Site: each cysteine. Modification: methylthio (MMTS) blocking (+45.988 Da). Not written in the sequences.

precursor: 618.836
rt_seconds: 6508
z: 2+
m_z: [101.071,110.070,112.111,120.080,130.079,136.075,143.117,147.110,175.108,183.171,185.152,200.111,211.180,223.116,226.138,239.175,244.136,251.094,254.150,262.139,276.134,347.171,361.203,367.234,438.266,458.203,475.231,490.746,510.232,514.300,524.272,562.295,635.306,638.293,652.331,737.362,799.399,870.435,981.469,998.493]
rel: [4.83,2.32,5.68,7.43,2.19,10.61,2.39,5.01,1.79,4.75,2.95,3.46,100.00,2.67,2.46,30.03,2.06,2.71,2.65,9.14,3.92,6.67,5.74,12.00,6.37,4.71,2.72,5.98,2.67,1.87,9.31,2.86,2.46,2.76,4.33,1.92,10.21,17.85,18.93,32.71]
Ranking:
  (+26)-LVQAFQYVDK [80%]
Neutral mass: 1235.657 Da
Ion assignments:
y1 147.11
y2 262.14
y4 524.27
y5 652.33
y6 799.40
y7 870.44
y8 998.49
b2 239.18
b3 367.23
b4 438.27
y5-NH3 635.31
y8-NH3 981.47
y8-H2O++ 490.75
a1 112.11
a2 211.18
internal FQ 276.13
internal QAF 347.17
internal QAFQ 475.23
internal AFQY 510.23
imm(Q) 101.07
imm(F) 120.08
imm(Y) 136.08

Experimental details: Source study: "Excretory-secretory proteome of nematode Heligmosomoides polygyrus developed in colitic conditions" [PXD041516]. The sample was prepared from Heligmosomoides polygyrus bakeri. Experimental condition: material: excretory-secretory products; time: L4 stage (6 days post infection). Proteolytic enzyme: trypsin. The peptides were measured on LTQ Orbitrap Elite.